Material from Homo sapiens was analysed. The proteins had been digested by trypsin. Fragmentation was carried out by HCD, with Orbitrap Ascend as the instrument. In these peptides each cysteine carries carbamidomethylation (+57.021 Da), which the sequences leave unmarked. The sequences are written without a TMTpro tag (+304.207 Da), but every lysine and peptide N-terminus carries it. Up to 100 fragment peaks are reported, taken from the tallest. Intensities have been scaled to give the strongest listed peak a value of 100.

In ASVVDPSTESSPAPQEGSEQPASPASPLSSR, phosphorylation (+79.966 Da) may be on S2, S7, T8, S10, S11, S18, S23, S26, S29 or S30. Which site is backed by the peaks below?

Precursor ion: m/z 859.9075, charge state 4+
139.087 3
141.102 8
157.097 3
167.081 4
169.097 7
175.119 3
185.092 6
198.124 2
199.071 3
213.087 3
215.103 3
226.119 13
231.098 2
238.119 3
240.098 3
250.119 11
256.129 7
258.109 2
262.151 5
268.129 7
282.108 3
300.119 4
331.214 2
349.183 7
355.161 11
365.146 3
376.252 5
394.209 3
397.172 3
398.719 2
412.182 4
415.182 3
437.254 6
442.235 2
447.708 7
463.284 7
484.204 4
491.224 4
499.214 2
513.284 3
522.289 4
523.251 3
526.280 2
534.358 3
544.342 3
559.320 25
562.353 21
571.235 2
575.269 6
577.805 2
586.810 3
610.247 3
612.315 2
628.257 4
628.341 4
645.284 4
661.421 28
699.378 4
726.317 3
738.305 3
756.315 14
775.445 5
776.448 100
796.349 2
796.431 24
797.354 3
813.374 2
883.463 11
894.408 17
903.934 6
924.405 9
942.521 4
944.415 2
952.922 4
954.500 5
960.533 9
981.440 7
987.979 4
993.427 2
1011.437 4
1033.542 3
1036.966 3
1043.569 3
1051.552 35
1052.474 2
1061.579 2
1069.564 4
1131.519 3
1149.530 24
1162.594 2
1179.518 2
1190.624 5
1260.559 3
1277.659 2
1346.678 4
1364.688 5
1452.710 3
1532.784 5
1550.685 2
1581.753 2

The ion evidence from y8(2+) at 447.708, y7 at 797.354 and y8 at 894.408 matches a modified S26 and not a modification on S23. S26 accounts for y3 at 349.183 and y5 at 559.320, which S29 cannot do. Putting the modification on S26 matches y2 at 262.151, y3 at 349.183 and y5 at 559.320; putting it on S30 does not. The answer is S26, corresponding to ASVVDPSTESSPAPQEGSEQPASPAS(+79.97)PLSSR.

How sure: 99%
Labelled peaks:
776.448,b5
1051.552,y11-H3PO4
661.421,b4
559.320,y5
796.431,y8-H3PO4
1149.530,y11
562.353,b3
894.408,y8
226.119,PQ internal
883.463,y9-H3PO4
355.161,PQE internal
960.533,b7
141.102,PA-CO internal
463.284,b2
169.097,PA internal
256.129,SPA internal
349.183,y3
447.708,y8(2+)
981.440,y9
903.934,y18-H3PO4(2+)
575.269,y11(2+)
185.092,PS internal
376.252,b1
1364.688,b11
954.500,y10-H3PO4
1532.784,b13
262.151,y2
1190.624,b9
1346.678,b11-H2O
167.081,PS-H2O internal
300.119,DPS internal
952.922,y18(2+)
987.979,y20-H3PO4(2+)
412.182,PQEG internal
628.257,PQEGSE internal
699.378,y7-H3PO4
628.341,y6-H3PO4
491.224,y9(2+)
942.521,b7-H2O
157.097,PS-CO internal
282.108,DPS-H2O internal
1131.519,y11-H2O
415.182,PSTE internal
215.103,VD internal
238.119,SPA-H2O internal
1452.710,y15-H3PO4
523.251,PAPQE internal
1036.966,y20(2+)
175.119,y1
1043.569,b8-H2O
213.087,DP internal
797.354,y7
1260.559,y12-NH3
240.098,QE-H2O internal
544.342,b3-H2O
726.317,y6
534.358,a3
394.209,PAPQ internal
526.280,y11-H3PO4(2+)
1061.579,b8
499.214,PQEGS internal
1179.518,y23-H2O(2+)
1277.659,b10
1581.753,y16-H3PO4
258.109,QE internal
1052.474,y10
231.098,TE internal
198.124,PQ-CO internal
944.415,y18-NH3(2+)
398.719,y8-H3PO4(2+)
1550.685,y15
442.235,y9-H3PO4(2+)